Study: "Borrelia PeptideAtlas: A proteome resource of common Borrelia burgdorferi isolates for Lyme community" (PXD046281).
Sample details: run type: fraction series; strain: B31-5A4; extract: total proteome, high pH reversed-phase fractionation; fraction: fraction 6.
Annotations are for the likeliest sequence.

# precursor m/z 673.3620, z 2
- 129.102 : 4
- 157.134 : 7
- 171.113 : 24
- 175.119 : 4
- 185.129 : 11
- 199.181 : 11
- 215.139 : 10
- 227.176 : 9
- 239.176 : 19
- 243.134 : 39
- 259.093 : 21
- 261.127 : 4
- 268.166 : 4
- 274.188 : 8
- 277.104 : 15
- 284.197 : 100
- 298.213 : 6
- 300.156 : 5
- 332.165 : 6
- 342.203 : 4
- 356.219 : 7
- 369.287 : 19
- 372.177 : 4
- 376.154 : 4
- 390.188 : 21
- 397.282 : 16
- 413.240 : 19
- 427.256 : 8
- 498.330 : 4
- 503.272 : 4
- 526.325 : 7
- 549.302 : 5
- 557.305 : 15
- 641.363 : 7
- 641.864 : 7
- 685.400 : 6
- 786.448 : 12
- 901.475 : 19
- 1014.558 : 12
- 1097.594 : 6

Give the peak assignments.
y1 +R 175.119 | y2 +V 274.188 | y5 +GPE 557.305 | y6 +K 685.400 | y7 +T 786.448 | y8 +D 901.475 | y9 +I 1014.558 | b2 +AL 185.129 | b3 +M(ox) 332.165 | y10-64 1097.594 | b3-64 268.166 | a2 157.134 | precursor-64^2 641.363 | precursor-64^2+i 641.864

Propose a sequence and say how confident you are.
ALM(ox)IDTKGPEVR
Conf.: near certain, 99%
Next best: none

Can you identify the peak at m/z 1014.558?
mz=1014.558; ion=y9; description=the last 9 residues (IDTKGPEVR), charge 1+

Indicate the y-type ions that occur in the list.
y1, y2, y5, y6, y7, y8 and y9.

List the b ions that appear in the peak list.
b2 and b3.

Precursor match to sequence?
Theoretical m/z 673.3608; mass error +1.7 ppm.